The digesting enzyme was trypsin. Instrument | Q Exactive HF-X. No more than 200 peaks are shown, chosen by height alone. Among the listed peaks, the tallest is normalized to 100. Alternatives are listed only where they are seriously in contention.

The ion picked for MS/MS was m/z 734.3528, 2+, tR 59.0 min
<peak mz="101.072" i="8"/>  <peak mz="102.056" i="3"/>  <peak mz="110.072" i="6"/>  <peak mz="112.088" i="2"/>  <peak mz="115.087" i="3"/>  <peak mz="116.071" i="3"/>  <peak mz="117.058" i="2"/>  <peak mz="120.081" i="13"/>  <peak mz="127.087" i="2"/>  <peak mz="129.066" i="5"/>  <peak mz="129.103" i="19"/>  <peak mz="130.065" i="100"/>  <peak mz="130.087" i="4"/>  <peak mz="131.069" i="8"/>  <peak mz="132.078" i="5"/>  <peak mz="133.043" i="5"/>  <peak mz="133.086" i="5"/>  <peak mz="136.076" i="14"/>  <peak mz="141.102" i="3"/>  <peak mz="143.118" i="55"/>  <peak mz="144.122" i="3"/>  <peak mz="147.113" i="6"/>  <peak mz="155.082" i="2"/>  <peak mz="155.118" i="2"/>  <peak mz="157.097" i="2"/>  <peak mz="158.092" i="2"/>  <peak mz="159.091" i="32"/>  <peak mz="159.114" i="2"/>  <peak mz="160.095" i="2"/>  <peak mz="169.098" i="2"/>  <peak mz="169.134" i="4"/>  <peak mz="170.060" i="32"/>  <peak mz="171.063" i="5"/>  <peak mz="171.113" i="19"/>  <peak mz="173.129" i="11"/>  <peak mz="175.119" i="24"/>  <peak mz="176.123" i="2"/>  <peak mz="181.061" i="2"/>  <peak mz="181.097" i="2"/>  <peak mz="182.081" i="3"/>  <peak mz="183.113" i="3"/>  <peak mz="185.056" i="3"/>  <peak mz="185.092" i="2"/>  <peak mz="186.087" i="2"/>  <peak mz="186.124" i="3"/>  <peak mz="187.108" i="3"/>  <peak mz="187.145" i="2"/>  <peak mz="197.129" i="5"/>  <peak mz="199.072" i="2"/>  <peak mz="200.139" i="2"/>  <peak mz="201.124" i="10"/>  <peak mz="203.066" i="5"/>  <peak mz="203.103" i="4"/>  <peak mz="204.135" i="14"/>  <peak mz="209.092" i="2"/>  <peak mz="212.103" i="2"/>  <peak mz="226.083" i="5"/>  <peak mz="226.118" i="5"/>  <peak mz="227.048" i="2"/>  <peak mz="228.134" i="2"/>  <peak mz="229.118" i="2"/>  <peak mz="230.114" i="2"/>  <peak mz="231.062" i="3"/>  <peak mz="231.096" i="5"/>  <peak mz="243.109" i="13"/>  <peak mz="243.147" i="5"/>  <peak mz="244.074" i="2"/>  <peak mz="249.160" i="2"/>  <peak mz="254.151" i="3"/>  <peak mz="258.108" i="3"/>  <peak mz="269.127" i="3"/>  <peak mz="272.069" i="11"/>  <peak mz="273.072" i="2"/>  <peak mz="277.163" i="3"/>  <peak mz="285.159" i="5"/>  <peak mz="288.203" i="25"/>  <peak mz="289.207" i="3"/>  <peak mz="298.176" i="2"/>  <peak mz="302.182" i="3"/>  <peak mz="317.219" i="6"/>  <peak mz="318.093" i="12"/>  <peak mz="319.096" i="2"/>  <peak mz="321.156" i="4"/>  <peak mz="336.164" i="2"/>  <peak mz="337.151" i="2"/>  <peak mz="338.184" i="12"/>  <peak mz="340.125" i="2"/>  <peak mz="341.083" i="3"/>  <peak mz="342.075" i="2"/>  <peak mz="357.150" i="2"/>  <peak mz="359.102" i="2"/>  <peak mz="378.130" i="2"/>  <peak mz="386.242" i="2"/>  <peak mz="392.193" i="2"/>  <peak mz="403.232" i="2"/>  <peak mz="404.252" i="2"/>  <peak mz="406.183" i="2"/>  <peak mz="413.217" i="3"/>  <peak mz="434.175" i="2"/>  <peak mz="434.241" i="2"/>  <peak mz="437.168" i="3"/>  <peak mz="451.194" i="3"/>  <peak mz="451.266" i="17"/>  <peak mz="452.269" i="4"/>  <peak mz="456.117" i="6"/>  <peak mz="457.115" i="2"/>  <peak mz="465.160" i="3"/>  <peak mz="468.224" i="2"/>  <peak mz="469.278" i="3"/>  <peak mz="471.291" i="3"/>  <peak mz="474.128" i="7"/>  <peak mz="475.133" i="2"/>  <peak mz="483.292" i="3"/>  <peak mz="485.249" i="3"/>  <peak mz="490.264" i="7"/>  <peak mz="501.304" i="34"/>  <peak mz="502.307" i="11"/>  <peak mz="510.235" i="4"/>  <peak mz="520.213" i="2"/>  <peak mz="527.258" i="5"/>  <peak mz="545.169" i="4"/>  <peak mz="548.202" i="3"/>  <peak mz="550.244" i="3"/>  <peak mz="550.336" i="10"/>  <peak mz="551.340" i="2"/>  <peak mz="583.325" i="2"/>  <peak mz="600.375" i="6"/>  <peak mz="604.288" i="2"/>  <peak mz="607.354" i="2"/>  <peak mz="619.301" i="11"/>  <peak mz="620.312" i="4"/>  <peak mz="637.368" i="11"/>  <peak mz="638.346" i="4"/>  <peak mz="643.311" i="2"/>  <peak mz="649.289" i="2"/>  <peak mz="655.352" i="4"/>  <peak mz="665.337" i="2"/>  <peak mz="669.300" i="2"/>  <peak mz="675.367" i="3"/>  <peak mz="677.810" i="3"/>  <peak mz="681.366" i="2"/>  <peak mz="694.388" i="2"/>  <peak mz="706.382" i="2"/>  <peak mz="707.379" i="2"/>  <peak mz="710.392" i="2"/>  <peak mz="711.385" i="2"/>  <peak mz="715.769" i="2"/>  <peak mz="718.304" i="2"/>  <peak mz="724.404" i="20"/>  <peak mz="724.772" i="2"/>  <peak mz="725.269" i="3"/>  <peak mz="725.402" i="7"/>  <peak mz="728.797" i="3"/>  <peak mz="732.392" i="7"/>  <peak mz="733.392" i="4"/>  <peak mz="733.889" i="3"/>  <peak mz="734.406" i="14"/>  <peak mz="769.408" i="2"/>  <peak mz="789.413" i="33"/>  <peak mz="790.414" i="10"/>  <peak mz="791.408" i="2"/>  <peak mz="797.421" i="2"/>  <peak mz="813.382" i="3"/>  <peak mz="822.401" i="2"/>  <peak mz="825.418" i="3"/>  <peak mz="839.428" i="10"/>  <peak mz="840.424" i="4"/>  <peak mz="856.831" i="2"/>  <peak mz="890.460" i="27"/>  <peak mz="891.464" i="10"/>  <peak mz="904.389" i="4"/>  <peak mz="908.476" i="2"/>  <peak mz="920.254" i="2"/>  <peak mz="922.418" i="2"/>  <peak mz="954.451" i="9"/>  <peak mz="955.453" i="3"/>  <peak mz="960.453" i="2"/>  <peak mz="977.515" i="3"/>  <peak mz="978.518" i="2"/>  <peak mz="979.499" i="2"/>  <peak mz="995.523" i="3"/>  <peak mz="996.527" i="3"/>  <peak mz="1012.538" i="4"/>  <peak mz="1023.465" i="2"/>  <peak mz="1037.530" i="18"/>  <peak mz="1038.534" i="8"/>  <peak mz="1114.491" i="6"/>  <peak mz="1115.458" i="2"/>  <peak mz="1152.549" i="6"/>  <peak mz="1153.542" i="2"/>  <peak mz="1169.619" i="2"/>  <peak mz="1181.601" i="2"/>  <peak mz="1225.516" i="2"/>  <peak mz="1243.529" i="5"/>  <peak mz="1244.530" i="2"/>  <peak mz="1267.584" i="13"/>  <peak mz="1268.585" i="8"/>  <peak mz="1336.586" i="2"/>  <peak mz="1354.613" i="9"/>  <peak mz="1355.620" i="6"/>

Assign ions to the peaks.
y1 = 175.119, y2 = 288.203, y3 = 403.232, y4 = 490.264, y5 = 619.301, y6 = 732.392, y7 = 789.413, y8 = 890.460, y9 = 1037.530, y10 = 1152.549, y11 = 1267.584, y12 = 1354.613, y12++ = 677.810, b2 = 201.124, y1-NH3 = 158.092, y12-NH3++ = 669.300, b2-H2O = 183.113, b7-H2O = 718.304, a2 = 173.129, internal-SN[Deamidated]N[Deamidated] = 318.093, internal-N[Deamidated]N[Deamidated]F = 378.130, internal-SN[Deamidated]N[Deamidated]F = 465.160, E immonium = 102.056, R-NH3 immonium = 112.088, F immonium = 120.081, y1 13C = 176.123, y2 13C = 289.207, internal-SN[Deamidated]N[Deamidated] 13C = 319.096, y6 13C = 733.392, y7 13C = 790.414, y8 13C = 891.464, y9 13C = 1038.534, y10 13C = 1153.542, y11 13C = 1268.585, y12 13C = 1355.620

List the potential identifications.
ISN[Deamidated]N[Deamidated]FTGLESDLR, 99%